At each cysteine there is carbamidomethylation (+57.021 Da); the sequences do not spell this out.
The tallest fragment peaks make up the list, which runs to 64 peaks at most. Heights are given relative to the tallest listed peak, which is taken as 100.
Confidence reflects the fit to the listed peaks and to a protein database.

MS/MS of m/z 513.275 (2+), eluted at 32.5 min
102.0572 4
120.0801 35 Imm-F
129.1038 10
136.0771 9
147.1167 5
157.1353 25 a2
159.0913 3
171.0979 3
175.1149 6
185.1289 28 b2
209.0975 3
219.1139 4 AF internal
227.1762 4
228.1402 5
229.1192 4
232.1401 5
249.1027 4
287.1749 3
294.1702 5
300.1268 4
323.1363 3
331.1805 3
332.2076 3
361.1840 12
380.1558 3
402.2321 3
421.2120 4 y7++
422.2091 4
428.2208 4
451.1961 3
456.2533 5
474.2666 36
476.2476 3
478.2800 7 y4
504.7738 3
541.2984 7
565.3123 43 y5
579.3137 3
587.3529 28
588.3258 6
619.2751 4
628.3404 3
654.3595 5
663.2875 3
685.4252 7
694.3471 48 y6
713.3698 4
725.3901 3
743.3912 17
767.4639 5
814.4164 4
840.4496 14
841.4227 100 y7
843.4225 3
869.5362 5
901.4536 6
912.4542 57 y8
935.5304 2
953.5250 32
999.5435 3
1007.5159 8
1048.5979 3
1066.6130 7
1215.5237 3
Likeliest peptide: IAFESFGVR
Confidence: 99%
Modifications: none
Chemical formula: C48H72N12O13
Backbone bonds with an ion: 5 of 8
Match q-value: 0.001
Protein match: Pyrroline-5-carboxylate reductase (E5676_scaffold523G00130, A0A5D3DFQ4)
Position in protein: 52-60
Measured neutral mass: 1024.535 Da

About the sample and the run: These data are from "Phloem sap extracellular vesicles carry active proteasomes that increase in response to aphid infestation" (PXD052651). The sample was obtained from Cucumis melo var. momordica. Experimental condition: material: phloem sap extracellular vesicles. For digestion, trypsin was used. Spectra were acquired on TripleTOF 5600.